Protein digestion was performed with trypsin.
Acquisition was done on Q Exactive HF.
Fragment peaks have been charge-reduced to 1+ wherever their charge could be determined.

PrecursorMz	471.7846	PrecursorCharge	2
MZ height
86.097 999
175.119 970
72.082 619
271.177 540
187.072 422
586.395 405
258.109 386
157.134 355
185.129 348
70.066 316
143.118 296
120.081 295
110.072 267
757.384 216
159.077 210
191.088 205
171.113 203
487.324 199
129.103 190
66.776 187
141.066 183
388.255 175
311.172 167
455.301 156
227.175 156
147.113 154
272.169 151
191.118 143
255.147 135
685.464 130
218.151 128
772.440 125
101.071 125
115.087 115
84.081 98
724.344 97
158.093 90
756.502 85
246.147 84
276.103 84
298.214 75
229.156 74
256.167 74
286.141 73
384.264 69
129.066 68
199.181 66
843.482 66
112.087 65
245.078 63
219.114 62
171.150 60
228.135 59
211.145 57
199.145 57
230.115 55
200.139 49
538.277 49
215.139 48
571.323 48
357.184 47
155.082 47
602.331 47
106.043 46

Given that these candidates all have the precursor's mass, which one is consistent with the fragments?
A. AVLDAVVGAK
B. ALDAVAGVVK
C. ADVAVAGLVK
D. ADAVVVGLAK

Answer: D

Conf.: 99%
Labelled peaks: 72.082 (imm(V)), 84.081 (imm(K-NH3)), 86.097 (imm(L/I)), 129.103 (y1-H2O), 147.113 (y1), 159.077 (a2), 187.072 (b2), 200.139 (y2-H2O), 218.151 (y2), 230.115 (a3), 256.167 (int(VVG)), 258.109 (b3), 286.141 (int(DAV)), 298.214 (int(VVV)), 388.255 (y4), 487.324 (y5), 586.395 (y6), 685.464 (y7), 756.502 (y8)